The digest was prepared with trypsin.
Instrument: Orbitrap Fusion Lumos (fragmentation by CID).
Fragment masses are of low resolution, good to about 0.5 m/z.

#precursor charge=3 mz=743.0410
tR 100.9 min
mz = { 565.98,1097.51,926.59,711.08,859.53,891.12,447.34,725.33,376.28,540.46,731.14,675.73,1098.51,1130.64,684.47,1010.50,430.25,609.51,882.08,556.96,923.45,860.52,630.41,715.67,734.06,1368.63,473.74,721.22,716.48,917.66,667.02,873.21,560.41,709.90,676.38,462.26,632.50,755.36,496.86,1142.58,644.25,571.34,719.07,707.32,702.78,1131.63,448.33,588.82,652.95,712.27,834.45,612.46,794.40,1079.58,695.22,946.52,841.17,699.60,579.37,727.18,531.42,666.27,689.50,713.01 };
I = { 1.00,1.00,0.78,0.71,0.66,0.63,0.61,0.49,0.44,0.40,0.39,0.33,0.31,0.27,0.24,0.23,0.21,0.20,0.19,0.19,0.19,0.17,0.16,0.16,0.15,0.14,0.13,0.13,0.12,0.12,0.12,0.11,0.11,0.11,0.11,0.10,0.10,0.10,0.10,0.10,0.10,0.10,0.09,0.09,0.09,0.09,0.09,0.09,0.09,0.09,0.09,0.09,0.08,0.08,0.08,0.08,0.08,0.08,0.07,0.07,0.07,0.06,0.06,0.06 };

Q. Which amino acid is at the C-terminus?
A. It is lysine (K).

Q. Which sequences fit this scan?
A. [+229.1629]-DSFSQESSPSSPSDLAK[+229.1629], 99%

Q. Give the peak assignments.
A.
376.28: y1
430.25: y6^2+ or y2-NH3
447.34: y2
448.33: y2 isotope
540.46: b8-H2O^2+
556.96: y9-H2O^2+
560.41: y3
565.98: y9^2+
579.37: b3
588.82: b9-H2O^2+
609.51: y10^2+
632.50: b10-H2O^2+
652.95: y11^2+
666.27: b4
675.73: b11-H2O^2+
794.40: b5
834.45: b14^2+
859.53: y6
860.52: y6 isotope
882.08: b15-H2O^2+
891.12: b15^2+
917.66: b16-H2O^2+
923.45: b6
926.59: b16^2+
946.52: y7
1010.50: b7
1097.51: b8
1098.51: b8 isotope
1130.64: y9
1131.63: y9 isotope
1368.63: b11

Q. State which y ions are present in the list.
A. y1, y2, y3, y6, y7, y9, y10 and y11.

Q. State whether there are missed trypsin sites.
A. Zero missed sites.

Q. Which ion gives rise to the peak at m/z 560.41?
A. Ion: y3. m/z: 560.41. Corresponds to the last 3 residues (LAK), charge 1+.

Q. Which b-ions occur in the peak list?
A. b3, b4, b5, b6, b7, b8, b11, b14, b15 and b16.